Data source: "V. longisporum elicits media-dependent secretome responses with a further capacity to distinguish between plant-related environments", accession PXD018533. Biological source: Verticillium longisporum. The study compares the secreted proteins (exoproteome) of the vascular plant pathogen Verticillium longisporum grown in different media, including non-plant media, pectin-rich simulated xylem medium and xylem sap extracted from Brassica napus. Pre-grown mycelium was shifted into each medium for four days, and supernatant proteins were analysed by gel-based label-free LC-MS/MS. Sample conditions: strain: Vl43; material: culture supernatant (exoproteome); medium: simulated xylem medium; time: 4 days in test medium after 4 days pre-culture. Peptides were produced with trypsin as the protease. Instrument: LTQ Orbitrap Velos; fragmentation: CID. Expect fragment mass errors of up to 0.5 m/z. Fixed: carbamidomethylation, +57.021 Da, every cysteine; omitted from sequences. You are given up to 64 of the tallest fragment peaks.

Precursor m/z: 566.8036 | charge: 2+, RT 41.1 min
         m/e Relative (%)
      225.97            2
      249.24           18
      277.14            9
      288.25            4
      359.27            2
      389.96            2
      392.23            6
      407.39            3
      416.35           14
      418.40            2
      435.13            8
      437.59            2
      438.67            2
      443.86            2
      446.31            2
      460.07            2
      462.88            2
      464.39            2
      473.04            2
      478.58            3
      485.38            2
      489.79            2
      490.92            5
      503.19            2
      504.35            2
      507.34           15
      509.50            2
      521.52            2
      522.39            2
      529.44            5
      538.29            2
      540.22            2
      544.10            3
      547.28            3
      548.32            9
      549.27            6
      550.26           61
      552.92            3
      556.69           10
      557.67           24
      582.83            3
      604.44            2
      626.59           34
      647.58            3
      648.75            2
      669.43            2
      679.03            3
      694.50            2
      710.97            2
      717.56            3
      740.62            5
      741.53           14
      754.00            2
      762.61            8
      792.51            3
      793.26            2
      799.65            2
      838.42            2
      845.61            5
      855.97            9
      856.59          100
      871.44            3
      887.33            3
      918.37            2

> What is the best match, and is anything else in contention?
1. YIDDPIGALR (99%)

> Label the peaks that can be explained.
249.24 a2, 277.14 b2, 288.25 y2, 392.23 b3, 416.35 y4, 485.38 y9++, 507.34 b4, 529.44 y5, 557.67 precursor-H2O++, 604.44 b5, 626.59 y6, 717.56 b6, 741.53 y7, 845.61 b8, 856.59 y8

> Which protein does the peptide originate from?
beta-glucosidase (BN1708_005852, A0A0G4MEI7), residues 471 to 480 (shared; other genes: 5).